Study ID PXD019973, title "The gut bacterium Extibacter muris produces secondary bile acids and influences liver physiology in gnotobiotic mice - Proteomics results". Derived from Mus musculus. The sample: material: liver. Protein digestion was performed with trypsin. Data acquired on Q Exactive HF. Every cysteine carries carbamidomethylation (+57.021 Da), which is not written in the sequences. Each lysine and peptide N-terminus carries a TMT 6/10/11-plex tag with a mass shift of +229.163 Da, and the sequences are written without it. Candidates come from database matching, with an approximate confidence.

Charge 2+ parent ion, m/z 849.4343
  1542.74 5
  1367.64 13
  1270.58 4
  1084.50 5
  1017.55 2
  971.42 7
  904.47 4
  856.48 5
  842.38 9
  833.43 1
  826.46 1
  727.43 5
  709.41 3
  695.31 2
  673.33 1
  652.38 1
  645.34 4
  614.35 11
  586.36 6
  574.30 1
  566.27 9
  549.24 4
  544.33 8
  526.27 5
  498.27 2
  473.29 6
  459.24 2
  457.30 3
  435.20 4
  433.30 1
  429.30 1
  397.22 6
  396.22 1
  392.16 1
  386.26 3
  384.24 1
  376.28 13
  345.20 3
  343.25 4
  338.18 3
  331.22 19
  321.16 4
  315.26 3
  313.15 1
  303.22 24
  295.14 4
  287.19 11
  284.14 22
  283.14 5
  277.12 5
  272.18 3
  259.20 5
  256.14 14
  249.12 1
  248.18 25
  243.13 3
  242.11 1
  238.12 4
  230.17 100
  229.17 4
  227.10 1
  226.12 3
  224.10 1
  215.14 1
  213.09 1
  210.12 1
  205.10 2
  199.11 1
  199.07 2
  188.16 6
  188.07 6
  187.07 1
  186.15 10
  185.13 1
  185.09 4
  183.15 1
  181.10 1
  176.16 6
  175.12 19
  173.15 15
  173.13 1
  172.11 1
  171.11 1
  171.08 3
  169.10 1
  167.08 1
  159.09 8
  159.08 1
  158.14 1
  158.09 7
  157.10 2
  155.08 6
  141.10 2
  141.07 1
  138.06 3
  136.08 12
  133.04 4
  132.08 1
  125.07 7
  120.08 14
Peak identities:
- y1 +R, 175.12
- y2 +Y, 338.18
- y4 +NN, 566.27
- y5 +E, 695.31
- y6 +F, 842.38
- y7 +E, 971.42
- y8 +I, 1084.50
- y9 +W, 1270.58
- y10 +P, 1367.64
- b1 +T, 331.22
- b3 +PW, 614.35
- b4 +I, 727.43
- b5 +E, 856.48
- y1-NH3, 158.09
- y2-NH3, 321.16
- y3-NH3, 435.20
- y4-NH3, 549.24
- a1, 303.22
- a3, 586.36
- int(NNY), 392.16
- int(PWI), 397.22
- int(PWIE), 526.27
- int(PWIEF), 673.33
- imm. F, 120.08
- imm. Y, 136.08
- imm. W, 159.09
- intact tag, 230.17
Best match: TPWIEFENNYR, 90%
PTMs: only the fixed ones | Calculated monoisotopic mass: 1696.8412 Da | Matched intensity: 52% | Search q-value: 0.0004 | Source protein: Sulfotransferase 2A8 (Sult2a8, Q8BGL3) | Protein positions: 75-85 | Observed mass: 1696.854 Da | Order not fixed by the main ion series: none